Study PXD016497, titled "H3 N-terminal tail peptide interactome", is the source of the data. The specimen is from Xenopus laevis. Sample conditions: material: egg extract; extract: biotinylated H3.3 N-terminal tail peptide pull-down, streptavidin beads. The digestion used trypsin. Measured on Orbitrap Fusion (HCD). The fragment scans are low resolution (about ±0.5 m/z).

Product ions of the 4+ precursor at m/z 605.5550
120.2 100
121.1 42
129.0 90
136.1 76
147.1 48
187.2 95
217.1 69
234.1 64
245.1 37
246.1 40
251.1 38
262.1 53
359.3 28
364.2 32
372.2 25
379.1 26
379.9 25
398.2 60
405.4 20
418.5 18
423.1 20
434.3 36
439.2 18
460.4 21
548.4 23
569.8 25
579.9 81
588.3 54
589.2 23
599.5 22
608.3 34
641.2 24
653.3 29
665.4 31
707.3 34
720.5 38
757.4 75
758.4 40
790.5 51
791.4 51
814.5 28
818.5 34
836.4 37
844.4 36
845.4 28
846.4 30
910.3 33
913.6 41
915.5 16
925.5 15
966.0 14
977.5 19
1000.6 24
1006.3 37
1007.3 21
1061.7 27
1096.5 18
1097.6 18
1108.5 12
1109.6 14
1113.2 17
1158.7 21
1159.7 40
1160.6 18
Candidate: FNFGEEDFKFPPKDGFVALSK
ID confidence: almost certain, 99%
Elemental formula: C116H163N25O32; Error: +0.5 ppm; Share of listed intensity explained: 30%; Bond coverage: 10 of 20; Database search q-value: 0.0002; Precursor neutral mass: 2418.191 Da; Order not fixed by the main ion series: F1-N2, E5-D7, F8-K9, P12-K13, D14-L19
What each peak is: y(1) +K at 147.1 | y(2) +S at 234.1 | y(8) at 836.4 | y(10) +PK at 1061.7 | y(11) +P at 1158.7 | y(11)²⁺ at 579.9 | y(12)²⁺ +F at 653.3 | y(14)²⁺ +FK at 791.4 | y(17)²⁺ +EED at 977.5 | y(18)²⁺ +G at 1006.3 | b(2) +FN at 262.1 | y(1)-H2O at 129.0 | b(9)-H2O at 1096.5 | b(9)-NH3 at 1097.6 | immonium F at 120.2